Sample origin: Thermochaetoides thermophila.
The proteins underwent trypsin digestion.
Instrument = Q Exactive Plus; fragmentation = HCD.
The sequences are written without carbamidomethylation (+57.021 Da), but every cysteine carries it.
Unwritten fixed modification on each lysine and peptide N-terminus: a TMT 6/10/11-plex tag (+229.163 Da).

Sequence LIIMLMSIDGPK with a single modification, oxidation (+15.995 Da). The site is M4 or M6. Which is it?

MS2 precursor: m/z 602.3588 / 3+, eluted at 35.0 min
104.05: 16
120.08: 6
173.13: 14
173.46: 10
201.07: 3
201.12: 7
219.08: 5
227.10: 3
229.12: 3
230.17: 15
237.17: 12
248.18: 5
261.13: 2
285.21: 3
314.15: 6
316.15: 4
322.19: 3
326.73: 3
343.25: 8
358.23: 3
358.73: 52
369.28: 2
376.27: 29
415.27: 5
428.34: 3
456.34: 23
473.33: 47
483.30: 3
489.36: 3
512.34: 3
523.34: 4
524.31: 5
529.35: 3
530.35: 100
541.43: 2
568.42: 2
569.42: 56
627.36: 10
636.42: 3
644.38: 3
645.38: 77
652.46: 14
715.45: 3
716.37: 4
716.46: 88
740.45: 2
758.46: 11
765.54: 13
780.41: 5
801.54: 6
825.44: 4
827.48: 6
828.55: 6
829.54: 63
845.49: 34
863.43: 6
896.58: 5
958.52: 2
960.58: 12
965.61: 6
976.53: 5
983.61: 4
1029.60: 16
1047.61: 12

Modification at M4 explains b4+ at 716.46, b5+ at 829.54 and y7+ at 976.53; modification at M6 does not. The modification is on M4: LIIM(ox)LMSIDGPK.

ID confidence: very strong
Marked peaks:
mz,ion
376.27,y1+
473.33,y2+
237.17,y2++
530.35,y3+
645.38,y4+
758.46,y5+
845.49,y6+
976.53,y7+
343.25,b1+
456.34,b2+
569.42,b3+
716.46,b4+
829.54,b5+
960.58,b6+
1047.61,b7+
512.34,y3-H2O+
627.36,y4-H2O+
740.45,y5-H2O+
827.48,y6-H2O+
958.52,y7-H2O+
652.46,b4-CH4SO+
765.54,b5-CH4SO+
896.58,b6-CH4SO+
983.61,b7-CH4SO+
1029.60,b7-H2O+
428.34,a2+
541.43,a3+
801.54,a5+
173.13,internal SI-CO
201.07,internal MS-H2O
201.12,internal SI
219.08,internal MS
229.12,internal ID
261.13,internal IM(ox)
316.15,internal SID
104.05,immonium M
230.17,tag ion